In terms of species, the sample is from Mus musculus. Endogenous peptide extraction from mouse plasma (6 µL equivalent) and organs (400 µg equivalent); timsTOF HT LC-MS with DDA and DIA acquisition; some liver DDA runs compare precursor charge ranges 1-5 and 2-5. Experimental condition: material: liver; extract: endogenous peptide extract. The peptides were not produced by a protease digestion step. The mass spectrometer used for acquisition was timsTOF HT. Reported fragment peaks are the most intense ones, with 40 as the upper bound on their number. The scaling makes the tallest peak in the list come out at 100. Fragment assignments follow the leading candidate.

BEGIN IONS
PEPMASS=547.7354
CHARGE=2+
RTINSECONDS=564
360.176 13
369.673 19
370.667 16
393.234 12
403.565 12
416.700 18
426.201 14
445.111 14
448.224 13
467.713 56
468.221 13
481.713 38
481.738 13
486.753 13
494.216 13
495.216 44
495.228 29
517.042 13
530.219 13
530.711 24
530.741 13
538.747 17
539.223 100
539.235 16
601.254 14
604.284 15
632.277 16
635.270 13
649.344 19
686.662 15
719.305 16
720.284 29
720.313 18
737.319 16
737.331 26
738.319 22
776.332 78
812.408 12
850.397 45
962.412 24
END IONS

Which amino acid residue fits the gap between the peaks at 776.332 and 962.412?
Gap: 186.080 | Match: tryptophan (W) | Residue mass: 186.079

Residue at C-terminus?
Asparagine, N.

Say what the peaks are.
y7-H2O²⁺ = 416.70 | b8²⁺ = 481.71 | b4 = 495.22 | prec-NH3²⁺ = 539.22 | a5 = 604.28 | b5 = 632.28 | b6 = 719.31 | y6-NH3 = 720.28 | y6 = 737.32 | b7 = 776.33 | y7 = 850.40 | b8 = 962.41

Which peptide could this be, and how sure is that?
1) DELHHSGWN [99%]

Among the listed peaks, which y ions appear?
y6 and y7.

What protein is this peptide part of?
Selenium-binding protein 2 (Selenbp2, Q63836), residues 70 to 78; the same sequence is also encoded elsewhere (other genes: 1).